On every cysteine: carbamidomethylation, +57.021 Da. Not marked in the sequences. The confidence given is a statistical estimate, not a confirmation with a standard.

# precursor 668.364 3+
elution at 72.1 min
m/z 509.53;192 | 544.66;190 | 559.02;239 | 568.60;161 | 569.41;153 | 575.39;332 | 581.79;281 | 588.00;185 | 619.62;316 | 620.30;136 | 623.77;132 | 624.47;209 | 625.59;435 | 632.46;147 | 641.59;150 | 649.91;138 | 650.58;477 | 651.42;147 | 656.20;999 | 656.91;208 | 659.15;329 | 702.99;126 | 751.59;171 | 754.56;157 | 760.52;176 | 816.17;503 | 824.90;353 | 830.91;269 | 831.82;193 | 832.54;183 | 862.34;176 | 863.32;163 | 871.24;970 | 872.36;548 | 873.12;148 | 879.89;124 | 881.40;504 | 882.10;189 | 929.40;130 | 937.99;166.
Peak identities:
754.56,y6
702.99,y11++
760.52,y12++
824.90,y13++
881.40,y14++
937.99,y15++
625.59,b11++
ID: GAILEDK[Label:13C(6)15N(2)]YHTLIQQTEK[Label:13C(6)15N(2)] (very high)
PTMs: a heavy SILAC label on K7 and a heavy SILAC label on K17 | Formula: C76[13C]12H143N19[15N]4O29 | Calculated monoisotopic mass: 2002.0706 Da | Explained intensity: 18% | Source protein: Uncharacterized protein (NWMN_2348, A0A0H3KAA6) | Position in protein: 72-88 | Taxon: Staphylococcus aureus | Neutral mass: 2002.070 Da | Residues whose order the peaks leave open: G1-A2, K7-L11, I12-K17

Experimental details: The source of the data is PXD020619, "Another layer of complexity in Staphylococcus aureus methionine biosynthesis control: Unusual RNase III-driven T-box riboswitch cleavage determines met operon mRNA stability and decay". Source species: Staphylococcus aureus subsp. aureus str. Newman. Proteolytic enzyme: trypsin. How were the ions fragmented? By CID. Fragment masses are of low resolution, good to about 0.5 m/z.